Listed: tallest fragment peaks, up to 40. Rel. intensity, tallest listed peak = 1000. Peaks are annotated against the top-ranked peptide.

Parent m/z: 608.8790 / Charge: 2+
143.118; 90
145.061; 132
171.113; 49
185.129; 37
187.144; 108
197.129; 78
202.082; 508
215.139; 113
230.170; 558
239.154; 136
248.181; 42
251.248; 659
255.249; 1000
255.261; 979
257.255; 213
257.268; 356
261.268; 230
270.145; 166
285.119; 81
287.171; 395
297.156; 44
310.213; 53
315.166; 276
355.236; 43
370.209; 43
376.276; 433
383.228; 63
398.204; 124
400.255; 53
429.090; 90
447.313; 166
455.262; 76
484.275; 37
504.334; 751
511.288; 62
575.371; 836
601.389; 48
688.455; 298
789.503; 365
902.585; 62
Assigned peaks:
376.276  y1 +K[TMT6plex]
447.313  y2 +A
504.334  y3 +G
575.371  y4 +A
688.455  y5 +L
789.503  y6 +T
902.585  y7 +L
145.061  b2 +SG
202.082  b3 +G
315.166  b4 +L
297.156  b4-H2O
511.288  b6-H2O
287.171  a4
230.170  tag ion
Putative peptide: SGGLLTLAGAK[TMT6plex]
Chance of being right: 0.99
Precursor error: +3.7 ppm
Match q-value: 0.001
Neutral mass: 1215.743 Da
Residues whose order the peaks leave open: S1-G2

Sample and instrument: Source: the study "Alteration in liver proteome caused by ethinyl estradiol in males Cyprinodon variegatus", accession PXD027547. The sample is from Cyprinodon variegatus. Experimental condition: run type: fraction series; material: liver; sex: male; TMT mix: 5 ethinyl estradiol 100 ng/L pools and 5 solvent control (DMSO) pools; time: 7 days exposure. The sample was digested using trypsin. Data were collected on LTQ Orbitrap Elite.